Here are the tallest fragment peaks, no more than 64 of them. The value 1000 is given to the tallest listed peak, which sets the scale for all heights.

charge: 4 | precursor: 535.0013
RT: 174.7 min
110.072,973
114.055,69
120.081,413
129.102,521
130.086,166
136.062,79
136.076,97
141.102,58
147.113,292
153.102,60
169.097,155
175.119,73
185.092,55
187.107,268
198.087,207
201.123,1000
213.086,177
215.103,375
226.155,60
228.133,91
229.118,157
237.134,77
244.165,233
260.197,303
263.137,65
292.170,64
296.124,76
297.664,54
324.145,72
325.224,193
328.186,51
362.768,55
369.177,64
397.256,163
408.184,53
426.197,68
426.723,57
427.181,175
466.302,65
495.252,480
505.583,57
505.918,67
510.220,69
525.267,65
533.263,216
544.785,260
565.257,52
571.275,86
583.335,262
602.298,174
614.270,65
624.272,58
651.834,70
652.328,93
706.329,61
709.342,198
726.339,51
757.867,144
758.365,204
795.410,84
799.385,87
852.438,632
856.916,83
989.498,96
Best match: VDINT(ph)PDVDVHGPDWHLK
How sure: high
Alternatives: n/a
Modifications: phosphorylation on T5
Error: +3.9 ppm
Share of listed intensity explained: 72%
Bond coverage: 14 of 17
Protein: Neuroblast differentiation-associated protein AHNAK (AHNAK, Q09666)
Location: 4762-4779
Species: Homo sapiens
Observed mass: 2135.976 Da
Residues the ladder does not order: V1-D2, N4-T5, P13-D14
Peak labels:
110.072: H immonium
129.102: y1-H2O
130.086: y1-NH3
147.113: y1
185.092: int PD-CO
187.107: a2
201.123: int DI-CO
213.086: int PD
215.103: b2
228.133: int IN
229.118: int DI
237.134: int VH
260.197: y2
292.170: y4^2
324.145: int WH
328.186: b3
397.256: y3
426.723: y7^2
427.181: int PDVD
495.252: y8^2
505.583: y13^3
505.918: y13^3 iso1
525.267: b5-H3PO4
544.785: y9^2
583.335: y4
602.298: y10^2
651.834: y11^2
709.342: y12^2
757.867: y13^2
758.365: y13^2 iso1
795.410: y6
799.385: y14-H3PO4^2
852.438: y7
989.498: y8

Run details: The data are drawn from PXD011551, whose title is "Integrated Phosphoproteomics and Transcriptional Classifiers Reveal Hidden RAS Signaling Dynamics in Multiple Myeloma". The sample was taken from Homo sapiens. Protease for the digest: trypsin. Measured on Q Exactive Plus (HCD).